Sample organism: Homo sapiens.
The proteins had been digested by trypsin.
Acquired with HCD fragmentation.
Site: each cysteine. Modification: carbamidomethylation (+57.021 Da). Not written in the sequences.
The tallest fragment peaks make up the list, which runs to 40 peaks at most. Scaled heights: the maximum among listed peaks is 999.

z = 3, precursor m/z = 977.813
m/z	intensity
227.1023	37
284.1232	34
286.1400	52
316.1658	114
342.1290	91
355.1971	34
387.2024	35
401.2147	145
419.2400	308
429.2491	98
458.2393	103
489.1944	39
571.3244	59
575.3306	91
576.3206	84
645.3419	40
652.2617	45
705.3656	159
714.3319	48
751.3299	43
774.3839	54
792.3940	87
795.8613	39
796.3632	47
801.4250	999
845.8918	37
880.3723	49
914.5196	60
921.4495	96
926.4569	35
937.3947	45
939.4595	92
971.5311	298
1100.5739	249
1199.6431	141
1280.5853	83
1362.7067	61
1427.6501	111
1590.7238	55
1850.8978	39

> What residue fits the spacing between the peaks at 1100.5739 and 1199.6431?
A difference of 99.0692 is observed; it matches valine (V), residue mass 99.0684.

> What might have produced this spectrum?
(+43.01)-VPFALFESFPEDFYVEGLPEGVPFR
P(correct): 0.99

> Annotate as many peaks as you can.
419.2400,y3
575.3306,y5
801.4250,y7
401.2147,y7++
971.5311,y9
1100.5739,y10
1199.6431,y11
1362.7067,y12
1850.8978,y16
387.2024,b3
458.2393,b4
571.3244,b5
227.1023,int. PE
284.1232,int. PEG
286.1400,int. VEG
316.1658,int. PFA
342.1290,int. PED
429.2491,int. PFAL
489.1944,int. FPED
576.3206,int. PFALF
652.2617,int. PEDFY
705.3656,int. PFALFE
751.3299,int. PEDFYV

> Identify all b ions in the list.
b3, b4 and b5.

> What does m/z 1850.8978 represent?
For m/z 1850.8978, the assignment is y16: the last 16 residues (PEDFYVEGLPEGVPFR), charge 1+.

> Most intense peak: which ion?
The m/z 801.4250 peak is y7, meaning the last 7 residues (PEGVPFR), charge 1+.

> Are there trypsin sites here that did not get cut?
No missed sites.